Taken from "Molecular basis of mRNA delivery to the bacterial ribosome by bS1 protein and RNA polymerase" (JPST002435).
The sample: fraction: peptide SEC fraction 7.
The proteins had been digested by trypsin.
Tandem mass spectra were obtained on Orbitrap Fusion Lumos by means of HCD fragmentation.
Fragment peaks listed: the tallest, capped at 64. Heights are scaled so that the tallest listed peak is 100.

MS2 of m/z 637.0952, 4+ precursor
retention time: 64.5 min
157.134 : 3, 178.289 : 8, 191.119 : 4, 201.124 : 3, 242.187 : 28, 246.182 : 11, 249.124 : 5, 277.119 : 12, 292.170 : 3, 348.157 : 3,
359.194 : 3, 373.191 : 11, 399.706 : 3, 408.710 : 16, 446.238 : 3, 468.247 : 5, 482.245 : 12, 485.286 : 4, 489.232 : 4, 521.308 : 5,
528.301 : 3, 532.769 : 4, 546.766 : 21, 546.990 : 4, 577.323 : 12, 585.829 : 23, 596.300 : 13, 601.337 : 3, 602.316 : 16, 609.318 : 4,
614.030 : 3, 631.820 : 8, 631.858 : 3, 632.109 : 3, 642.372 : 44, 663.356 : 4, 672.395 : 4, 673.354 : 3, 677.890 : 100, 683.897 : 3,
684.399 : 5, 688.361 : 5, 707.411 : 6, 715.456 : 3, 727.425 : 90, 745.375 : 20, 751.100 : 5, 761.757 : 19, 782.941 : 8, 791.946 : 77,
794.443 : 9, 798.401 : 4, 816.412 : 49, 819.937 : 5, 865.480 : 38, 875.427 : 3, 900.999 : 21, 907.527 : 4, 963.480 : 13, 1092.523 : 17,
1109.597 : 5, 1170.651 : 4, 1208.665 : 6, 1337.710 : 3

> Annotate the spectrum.
201.124  TV internal
246.182  y2
249.124  FE-CO internal
277.119  FE internal
348.157  AFE internal
373.191  b7++
399.706  b8-H2O++
408.710  b8++
482.245  b9++
485.286  y13+++
489.232  b5
521.308  y9++
528.301  y14+++
546.766  b10++
577.323  y15+++
585.829  y10++
596.300  b11++
602.316  b6
631.820  b12++
642.372  y11++
672.395  y6
677.890  y12++
688.361  b13++
727.425  y13++
745.375  b7
782.941  y14-H2O++
791.946  y14++
798.401  b8-H2O
816.412  b8
865.480  y15++
900.999  y16++
963.480  b9
1092.523  b10
1170.651  y10

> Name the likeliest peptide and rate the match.
SGKSELE[+14.0157]AFEVALENVRPTVEVK
Match confidence: 90%

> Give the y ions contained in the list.
y2, y6, y9, y10, y11, y12, y13, y14, y15 and y16.

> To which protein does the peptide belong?
Small ribosomal subunit protein uS7 (rpsG, P66607), residues 54 to 76.

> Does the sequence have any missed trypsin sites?
1 missed: after K3.